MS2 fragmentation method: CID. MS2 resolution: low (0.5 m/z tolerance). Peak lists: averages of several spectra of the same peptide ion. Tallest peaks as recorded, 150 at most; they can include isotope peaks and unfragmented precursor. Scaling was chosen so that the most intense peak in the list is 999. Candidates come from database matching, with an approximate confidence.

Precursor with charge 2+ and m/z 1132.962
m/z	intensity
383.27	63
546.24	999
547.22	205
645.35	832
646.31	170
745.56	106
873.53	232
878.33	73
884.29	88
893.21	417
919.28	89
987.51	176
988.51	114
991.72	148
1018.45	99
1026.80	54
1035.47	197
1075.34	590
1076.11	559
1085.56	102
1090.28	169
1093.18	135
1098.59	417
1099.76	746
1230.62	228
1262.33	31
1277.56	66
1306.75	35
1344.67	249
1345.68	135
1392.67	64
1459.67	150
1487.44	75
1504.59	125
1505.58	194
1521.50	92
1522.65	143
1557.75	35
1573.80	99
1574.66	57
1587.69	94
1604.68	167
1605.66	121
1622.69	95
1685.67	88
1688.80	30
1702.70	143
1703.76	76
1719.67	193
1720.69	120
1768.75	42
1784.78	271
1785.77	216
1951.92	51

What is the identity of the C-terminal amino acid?
Arginine, symbol R.

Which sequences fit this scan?
NAQS(+79.97)PNNDNDQNEVVGANER
Confidence in the match: almost certain

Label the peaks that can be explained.
ion	m/z
y5	546.24
y6	645.35
y8	873.53
y9	987.51
y11	1230.62
y12	1344.67
y13	1459.67
y14	1573.80
y16	1784.78
y16^2+	893.21
y17	1951.92
b9	1035.47
b12	1392.67
b13	1521.50
b15	1719.67
y10-17	1098.59
y18-98^2+	991.72
y19-98^2+	1026.80
b4-98	383.27
b9-17	1018.45
b13-17	1504.59
b14-98	1522.65
b15-17	1702.70
y5 isotope	547.22
y6 isotope	646.31
y9 isotope	988.51
y12 isotope	1345.68
y14 isotope	1574.66
b15-17 isotope	1703.76
b15 isotope	1720.69
y16 isotope	1785.77

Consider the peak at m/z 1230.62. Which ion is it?
m/z 1230.62: y11, the last 11 residues (DQNEVVGANER), charge 1+.

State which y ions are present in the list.
y5, y6, y8, y9, y11, y12, y13, y14, y16 and y17.

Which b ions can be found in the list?
b9, b12, b13 and b15.